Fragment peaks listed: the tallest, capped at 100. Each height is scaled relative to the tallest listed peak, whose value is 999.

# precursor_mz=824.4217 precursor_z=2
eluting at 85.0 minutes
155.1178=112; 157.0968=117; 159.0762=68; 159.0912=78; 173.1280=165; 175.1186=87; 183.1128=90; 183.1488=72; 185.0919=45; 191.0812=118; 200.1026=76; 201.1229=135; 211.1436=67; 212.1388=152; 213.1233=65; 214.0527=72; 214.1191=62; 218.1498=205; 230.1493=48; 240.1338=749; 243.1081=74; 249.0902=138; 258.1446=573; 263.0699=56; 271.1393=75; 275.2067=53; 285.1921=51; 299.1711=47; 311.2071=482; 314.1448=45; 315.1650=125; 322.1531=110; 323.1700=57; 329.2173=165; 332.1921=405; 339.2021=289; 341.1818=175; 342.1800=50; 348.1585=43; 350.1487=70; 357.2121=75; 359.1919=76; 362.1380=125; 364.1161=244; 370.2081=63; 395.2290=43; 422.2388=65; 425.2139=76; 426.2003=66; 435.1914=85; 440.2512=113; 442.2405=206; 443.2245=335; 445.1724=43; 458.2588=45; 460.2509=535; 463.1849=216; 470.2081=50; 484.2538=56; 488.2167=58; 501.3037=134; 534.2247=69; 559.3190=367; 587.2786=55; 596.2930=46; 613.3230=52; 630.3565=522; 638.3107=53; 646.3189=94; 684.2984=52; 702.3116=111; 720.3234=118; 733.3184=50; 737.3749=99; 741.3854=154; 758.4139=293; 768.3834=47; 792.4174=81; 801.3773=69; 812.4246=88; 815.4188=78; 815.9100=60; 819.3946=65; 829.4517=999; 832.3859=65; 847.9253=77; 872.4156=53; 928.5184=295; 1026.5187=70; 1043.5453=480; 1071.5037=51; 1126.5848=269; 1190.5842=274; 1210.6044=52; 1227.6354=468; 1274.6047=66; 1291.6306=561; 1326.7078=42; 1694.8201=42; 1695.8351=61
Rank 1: VGTVTM[Oxidation]DVAQAVQNAK - confident
Mods: oxidation on M6
Monoisotopic mass: 1646.8298 Da
Explained intensity: 76%
Backbone bonds with an ion: 13 of 15
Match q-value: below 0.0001
Protein: Large ribosomal subunit protein uL1 (rplA, Q5LMQ0)
Precursor neutral mass: 1646.829 Da
Peak assignments:
mz,ion
157.0968,b2
159.0762,int. GT
200.1026,int. AQ
201.1229,y2-NH3
218.1498,y2
230.1493,a3
240.1338,b3-H2O
243.1081,int. QN
249.0902,int. TM[Oxidation]
258.1446,b3
263.0699,int. M[Oxidation]D
271.1393,int. AQA
299.1711,int. VAQ
314.1448,int. QNA
315.1650,y3-NH3
329.2173,a4
332.1921,y3
339.2021,b4-H2O
348.1585,int. VTM[Oxidation]
357.2121,b4
359.1919,int. GTVT
362.1380,int. M[Oxidation]DV
364.1161,int. TM[Oxidation]D
370.2081,int. VAQA
440.2512,b5-H2O
442.2405,y4-H2O
443.2245,y4-NH3
458.2588,b5
460.2509,y4
463.1849,int. VTM[Oxidation]D
559.3190,y5
630.3565,y6
646.3189,y12²⁺
702.3116,b7-H2O
720.3234,b7
737.3749,y14-H2O²⁺
741.3854,y7-NH3
758.4139,y7
792.4174,precursor-CH4SO²⁺
801.3773,b8-H2O
812.4246,y8-NH3
815.4188,precursor-H2O²⁺
815.9100,precursor-NH3²⁺
819.3946,b8
829.4517,y8
872.4156,b9-H2O
928.5184,y9
1026.5187,y10-NH3
1043.5453,y10
1071.5037,b11-H2O
1126.5848,y11-CH4SO
1190.5842,y11
1227.6354,y12-CH4SO
1274.6047,y12-NH3
1291.6306,y12
1326.7078,y13-CH4SO

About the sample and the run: The study's record names Alteromonas macleodii and Ruegeria pomeroyi DSS-3. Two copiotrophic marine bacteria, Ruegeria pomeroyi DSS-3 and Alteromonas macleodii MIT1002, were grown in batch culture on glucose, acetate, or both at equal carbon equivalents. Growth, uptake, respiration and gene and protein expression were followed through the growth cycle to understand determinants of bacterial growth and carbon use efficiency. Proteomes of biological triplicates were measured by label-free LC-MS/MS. Sample conditions: strain: DSS-3; material: cells; medium: acetate. Enzyme used for proteolysis: trypsin. Mass spectrometer used: Orbitrap Fusion.